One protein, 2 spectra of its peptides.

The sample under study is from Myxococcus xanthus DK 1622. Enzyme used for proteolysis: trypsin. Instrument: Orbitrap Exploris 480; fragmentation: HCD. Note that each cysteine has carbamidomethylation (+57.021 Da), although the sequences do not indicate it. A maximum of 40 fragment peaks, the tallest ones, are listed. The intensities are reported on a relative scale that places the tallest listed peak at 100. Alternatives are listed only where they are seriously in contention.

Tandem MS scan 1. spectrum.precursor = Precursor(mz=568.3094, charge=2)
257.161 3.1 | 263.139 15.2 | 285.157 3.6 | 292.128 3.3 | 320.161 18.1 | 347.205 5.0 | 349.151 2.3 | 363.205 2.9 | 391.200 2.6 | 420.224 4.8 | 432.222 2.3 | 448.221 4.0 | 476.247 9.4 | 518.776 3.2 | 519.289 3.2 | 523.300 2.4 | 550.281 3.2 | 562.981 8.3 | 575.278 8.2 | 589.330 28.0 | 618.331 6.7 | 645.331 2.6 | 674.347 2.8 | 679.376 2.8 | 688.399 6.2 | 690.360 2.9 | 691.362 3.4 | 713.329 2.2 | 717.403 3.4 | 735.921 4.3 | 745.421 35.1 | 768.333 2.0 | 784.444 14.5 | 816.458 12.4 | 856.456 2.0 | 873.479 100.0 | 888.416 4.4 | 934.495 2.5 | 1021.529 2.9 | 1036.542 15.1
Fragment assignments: 347.205 [y3] | 476.247 [y4] | 589.330 [y5] | 688.399 [y6] | 745.421 [y7] | 816.458 [y8] | 873.479 [y9] | 1036.542 [y10] | 518.776 [y10++] | 263.139 [b2] | 320.161 [b3] | 391.200 [b4] | 448.221 [b5] | 856.456 [y9-NH3] | 363.205 [a4] | 420.224 [a5] | 285.157 [internal-GAGV] | 292.128 [internal-YGA] | 349.151 [internal-YGAG]
Peptide call: VYGAGVIEATR
Conf.: very strong, 99%

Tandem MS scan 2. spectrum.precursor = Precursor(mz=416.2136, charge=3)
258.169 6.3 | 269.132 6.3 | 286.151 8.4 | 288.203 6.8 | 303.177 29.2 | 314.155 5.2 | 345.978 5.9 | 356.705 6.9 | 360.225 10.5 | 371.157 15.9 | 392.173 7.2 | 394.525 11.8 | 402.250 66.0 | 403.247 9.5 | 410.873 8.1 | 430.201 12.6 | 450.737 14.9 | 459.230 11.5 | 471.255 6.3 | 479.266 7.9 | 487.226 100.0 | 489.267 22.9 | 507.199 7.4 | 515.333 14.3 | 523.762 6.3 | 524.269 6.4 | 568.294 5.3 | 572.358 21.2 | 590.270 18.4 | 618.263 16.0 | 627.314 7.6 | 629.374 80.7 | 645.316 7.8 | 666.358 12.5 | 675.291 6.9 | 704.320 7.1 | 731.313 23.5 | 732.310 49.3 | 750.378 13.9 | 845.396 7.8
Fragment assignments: 303.177 [y2] | 402.250 [y3] | 515.333 [y4] | 258.169 [y4++] | 572.358 [y5] | 629.374 [y6] | 430.201 [b4] | 487.226 [b5] | 618.263 [b6] | 675.291 [b7] | 732.310 [b8] | 845.396 [b9] | 286.151 [y2-NH3] | 459.230 [a5] | 590.270 [a6] | 704.320 [a8]
Peptide call: RGSEGMGGLVQR
Conf.: very strong, 99%

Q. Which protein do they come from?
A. DAGKc domain-containing protein (MXAN_7193, Q1CWB7).

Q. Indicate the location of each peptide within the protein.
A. RGSEGMGGLVQR (21-32), VYGAGVIEATR (263-273).

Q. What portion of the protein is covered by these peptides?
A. The peptides include 23 of the 342 residues of the protein (7%).